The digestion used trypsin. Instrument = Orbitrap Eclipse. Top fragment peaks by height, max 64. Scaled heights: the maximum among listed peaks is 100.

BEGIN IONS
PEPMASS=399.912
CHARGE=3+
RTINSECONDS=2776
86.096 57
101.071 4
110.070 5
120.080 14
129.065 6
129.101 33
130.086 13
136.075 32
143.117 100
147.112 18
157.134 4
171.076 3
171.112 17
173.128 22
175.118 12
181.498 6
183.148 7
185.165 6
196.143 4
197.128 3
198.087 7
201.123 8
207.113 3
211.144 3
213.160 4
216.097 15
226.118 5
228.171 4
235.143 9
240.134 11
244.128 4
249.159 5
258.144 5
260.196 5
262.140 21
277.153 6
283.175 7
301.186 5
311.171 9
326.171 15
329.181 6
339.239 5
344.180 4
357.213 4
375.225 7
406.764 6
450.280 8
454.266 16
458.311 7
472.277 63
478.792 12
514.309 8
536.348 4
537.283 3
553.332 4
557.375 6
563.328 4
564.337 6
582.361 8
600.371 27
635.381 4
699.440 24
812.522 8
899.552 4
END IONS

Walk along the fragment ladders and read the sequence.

The precursor's neutral mass is 1196.714 Da, given m/z 399.912 and charge 3+.

y-ion series, C-terminus onward, starting at 19.018 (water plus a proton):
y1 147.112: +128.094 = K
y2 262.140: +115.028 = D
y3 375.225: +113.085 = L/I
y4 472.277: +97.052 = P
y5 600.371: +128.094 = K
y6 699.440: +99.069 = V
y7 812.522: +113.082 = L/I
y8 899.552: +87.030 = S
What remains between the final y ion and the whole peptide (MH+)? 298.17 = a gap that this step does not resolve

So far the sequence reads [gap 298.17]SLVKPLDK, with masses in place of the unread parts. Leu and Ile weigh the same, so both are written L.

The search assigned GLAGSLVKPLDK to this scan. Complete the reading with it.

- GLAG: calculated 298.164, observed 298.17
Calculated mass 1196.713 Da; observed 1196.714 Da.

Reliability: very high, 99%
Peak annotations:
86.10	immonium L/I
101.07	internal-AG-CO
129.07	internal-AG
129.10	y1-H2O
130.09	y1-NH3
143.12	a2
147.11	y1
171.11	b2
173.13	internal-SL-CO
183.15	internal-PL-CO
185.17	internal-LV-CO
198.09	internal-AGS-H2O
201.12	internal-SL
211.14	internal-PL
213.16	internal-LV
216.10	internal-AGS
228.17	internal-VK
240.13	internal-GSL-H2O
244.13	y2-H2O
258.14	internal-GSL
262.14	y2
326.17	internal-PLD
329.18	internal-LAGS
339.24	internal-KPL
357.21	y3-H2O
375.23	y3
406.76	y7++
450.28	y8++
454.27	y4-H2O
472.28	y4
478.79	y9++
514.31	y10++
582.36	y5-H2O
600.37	y5
699.44	y6
812.52	y7
899.55	y8